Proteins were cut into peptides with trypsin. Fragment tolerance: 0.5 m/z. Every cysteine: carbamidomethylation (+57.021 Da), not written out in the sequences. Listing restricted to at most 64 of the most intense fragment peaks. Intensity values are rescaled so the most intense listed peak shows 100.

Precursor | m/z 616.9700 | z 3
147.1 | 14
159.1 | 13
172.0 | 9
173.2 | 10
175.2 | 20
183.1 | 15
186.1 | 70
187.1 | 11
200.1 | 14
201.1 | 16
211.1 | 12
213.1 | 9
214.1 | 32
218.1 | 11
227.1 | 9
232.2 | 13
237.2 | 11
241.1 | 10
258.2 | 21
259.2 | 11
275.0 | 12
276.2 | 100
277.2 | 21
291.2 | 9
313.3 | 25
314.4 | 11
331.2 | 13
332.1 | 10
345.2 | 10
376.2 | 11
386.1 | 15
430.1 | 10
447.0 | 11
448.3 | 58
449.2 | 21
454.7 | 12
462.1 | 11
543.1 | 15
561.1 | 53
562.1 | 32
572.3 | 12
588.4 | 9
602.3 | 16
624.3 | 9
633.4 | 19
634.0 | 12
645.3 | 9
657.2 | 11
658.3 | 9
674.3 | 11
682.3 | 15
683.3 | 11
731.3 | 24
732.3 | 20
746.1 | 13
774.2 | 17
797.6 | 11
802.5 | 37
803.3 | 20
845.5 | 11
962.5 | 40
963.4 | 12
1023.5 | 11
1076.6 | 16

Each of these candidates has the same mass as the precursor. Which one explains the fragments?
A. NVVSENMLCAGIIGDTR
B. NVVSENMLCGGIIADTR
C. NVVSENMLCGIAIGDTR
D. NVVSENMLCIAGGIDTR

The answer is NVVSENMLCAGIIGDTR, option A.

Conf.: very strong
Fragment annotation: 175.2 (y1), 186.1 (a2), 214.1 (b2), 258.2 (y2-18), 276.2 (y2), 313.3 (b3), 448.3 (y4), 449.2 (y4 iso1), 561.1 (y5), 588.4 (b11^2), 674.3 (y6), 731.3 (y7), 802.5 (y8), 803.3 (y8 iso1), 962.5 (y9), 963.4 (y9 iso1)